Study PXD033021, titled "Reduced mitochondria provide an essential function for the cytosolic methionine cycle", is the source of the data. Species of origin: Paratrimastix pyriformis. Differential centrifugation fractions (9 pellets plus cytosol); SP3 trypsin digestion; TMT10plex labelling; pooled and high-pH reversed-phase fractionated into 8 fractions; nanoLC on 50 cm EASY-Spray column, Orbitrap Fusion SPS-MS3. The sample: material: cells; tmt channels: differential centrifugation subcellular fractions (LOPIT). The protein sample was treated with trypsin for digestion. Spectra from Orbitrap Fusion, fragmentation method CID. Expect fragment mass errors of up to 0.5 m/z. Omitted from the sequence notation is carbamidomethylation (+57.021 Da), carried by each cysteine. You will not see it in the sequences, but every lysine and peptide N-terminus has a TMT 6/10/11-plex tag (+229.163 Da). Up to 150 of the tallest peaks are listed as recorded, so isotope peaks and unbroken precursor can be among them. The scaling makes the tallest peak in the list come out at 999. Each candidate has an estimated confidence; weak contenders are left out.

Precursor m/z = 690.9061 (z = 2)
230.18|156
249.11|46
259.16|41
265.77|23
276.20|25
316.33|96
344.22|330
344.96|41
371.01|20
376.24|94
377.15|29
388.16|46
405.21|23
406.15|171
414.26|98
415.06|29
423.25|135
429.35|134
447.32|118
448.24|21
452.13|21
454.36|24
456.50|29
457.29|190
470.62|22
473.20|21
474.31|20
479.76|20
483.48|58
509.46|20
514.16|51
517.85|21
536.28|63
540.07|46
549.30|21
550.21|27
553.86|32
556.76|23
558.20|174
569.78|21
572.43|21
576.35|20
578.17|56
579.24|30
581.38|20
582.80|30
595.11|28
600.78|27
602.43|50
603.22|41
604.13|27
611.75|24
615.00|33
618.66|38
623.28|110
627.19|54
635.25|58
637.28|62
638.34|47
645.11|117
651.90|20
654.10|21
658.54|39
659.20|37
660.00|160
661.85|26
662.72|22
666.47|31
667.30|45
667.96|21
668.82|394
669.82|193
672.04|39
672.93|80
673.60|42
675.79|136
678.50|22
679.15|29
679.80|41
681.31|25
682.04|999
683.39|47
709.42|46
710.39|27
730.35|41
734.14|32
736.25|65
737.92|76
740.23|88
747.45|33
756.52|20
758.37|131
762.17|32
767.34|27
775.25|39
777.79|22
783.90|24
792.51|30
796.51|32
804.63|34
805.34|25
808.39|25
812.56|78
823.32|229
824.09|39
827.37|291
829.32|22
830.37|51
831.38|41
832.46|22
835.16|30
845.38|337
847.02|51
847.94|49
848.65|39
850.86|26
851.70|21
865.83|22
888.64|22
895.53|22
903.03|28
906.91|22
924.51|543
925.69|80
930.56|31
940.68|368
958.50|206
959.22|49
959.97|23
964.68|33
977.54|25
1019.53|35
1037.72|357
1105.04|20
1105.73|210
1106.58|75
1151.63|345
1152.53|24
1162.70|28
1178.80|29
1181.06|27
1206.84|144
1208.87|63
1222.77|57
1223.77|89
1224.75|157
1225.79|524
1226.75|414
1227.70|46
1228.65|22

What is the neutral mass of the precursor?
1379.798 Da, which is the difference m/z − 1.00728 multiplied by 2.

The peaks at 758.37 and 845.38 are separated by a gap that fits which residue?
The step is 87.01; serine (S) has residue mass 87.03 and matches it.

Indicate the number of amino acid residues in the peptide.
The peptide has 10 residues.

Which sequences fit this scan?
NLTSLSIFTR, 0.99

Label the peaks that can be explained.
y2: 276.20
y3: 423.25
y4: 536.28
y5: 623.28
y7: 823.32
y8: 924.51
y9: 1037.72
b1: 344.22
b2: 457.29
b3: 558.20
b5: 758.37
b6: 845.38
b7: 958.50
b8: 1105.73
b9: 1206.84
y3-17: 406.15
b6-18: 827.37
b7-18: 940.68
a1: 316.33
a2: 429.35
p-18^2: 682.04
y8+i: 925.69
b8+i: 1106.58